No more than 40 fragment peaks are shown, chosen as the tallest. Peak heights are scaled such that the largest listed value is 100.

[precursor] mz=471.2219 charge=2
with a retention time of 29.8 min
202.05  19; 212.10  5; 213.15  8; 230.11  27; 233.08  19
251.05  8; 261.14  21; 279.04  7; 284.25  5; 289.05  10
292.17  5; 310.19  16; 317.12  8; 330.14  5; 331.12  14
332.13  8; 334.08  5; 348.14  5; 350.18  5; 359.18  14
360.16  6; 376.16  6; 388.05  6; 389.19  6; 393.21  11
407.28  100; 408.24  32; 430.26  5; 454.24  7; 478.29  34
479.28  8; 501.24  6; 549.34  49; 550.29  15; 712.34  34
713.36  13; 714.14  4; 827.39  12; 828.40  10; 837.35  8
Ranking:
  NDYAAPYK, 99%
Modified residues: none | Chemical formula: C43H60N10O14 | Calculated monoisotopic mass: 940.4290 Da | Precursor error: +0.2 ppm | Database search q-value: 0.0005 | Observed mass: 940.429 Da | Residues the ladder does not order: Y7-K8
Fragment matches: {"y2 +YK": 310.19, "y3 +P": 407.28, "y4 +A": 478.29, "y5 +A": 549.34, "y6 +Y": 712.34, "y7 +D": 827.39, "b2 +ND": 230.11, "b3 +Y": 393.21, "y2-H2O": 292.17, "y3-H2O": 389.19, "b2-H2O": 212.10, "b2-NH3": 213.15, "b3-NH3": 376.16, "a2": 202.05, "y3 isotope": 408.24, "y4 isotope": 479.28, "y5 isotope": 550.29, "y6 isotope": 713.36}

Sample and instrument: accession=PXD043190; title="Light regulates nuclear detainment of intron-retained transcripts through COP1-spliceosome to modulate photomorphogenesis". In terms of species, the sample is from Arabidopsis thaliana. The sample: genotype: DCS6 overexpression (YFP tag); treatment: immunoprecipitation bait DCS6 (YFP tag). The protein sample was treated with trypsin for digestion. MS2 spectra: HCD, acquired on Orbitrap Fusion. Fragment masses are of low resolution, good to about 0.5 m/z.